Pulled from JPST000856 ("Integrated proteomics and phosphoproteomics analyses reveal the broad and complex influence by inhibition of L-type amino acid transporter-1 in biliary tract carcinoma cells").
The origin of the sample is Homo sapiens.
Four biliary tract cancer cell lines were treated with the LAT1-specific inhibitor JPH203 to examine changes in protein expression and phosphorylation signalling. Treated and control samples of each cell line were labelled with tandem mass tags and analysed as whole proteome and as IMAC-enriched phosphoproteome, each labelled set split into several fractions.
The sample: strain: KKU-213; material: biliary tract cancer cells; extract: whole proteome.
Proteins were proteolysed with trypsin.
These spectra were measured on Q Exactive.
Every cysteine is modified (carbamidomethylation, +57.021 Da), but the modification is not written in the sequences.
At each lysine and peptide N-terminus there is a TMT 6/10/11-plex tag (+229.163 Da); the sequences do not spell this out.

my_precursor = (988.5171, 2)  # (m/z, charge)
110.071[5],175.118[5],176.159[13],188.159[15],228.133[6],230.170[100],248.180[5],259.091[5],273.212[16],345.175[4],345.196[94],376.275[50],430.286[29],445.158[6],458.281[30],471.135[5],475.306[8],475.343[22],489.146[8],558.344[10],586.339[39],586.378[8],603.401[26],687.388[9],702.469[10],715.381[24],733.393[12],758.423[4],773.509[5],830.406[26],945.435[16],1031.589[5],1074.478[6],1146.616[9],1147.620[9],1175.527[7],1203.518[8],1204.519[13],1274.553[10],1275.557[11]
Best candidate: DIQEN[+0.9840]DEEAVQVK
Certainty: firm
PTMs: deamidation on N5
Formula: C78[13C]8H140N18[15N]2O32
Monoisotopic mass: 1975.0152 Da
From protein: 26S proteasome non-ATPase regulatory subunit 11 (PSMD11, O00231)
Order not shown by the fragments: none
Identified fragments:
  228.133 VQ internal
  230.170 whole tag
  259.091 EE internal
  345.196 b1
  376.275 y1
  430.286 a2
  445.158 DEEA internal
  458.281 b2
  475.343 y2
  489.146 EN[+0.9840]DE internal
  558.344 a3
  586.339 b3
  586.378 y3-NH3
  603.401 y3
  687.388 a4
  702.469 y4
  715.381 b4
  773.509 y5
  830.406 b5
  945.435 b6
  1031.589 y7
  1074.478 b7
  1146.616 y8
  1147.620 y8 13C
  1175.527 a8
  1203.518 b8
  1274.553 b9
  1275.557 b9 13C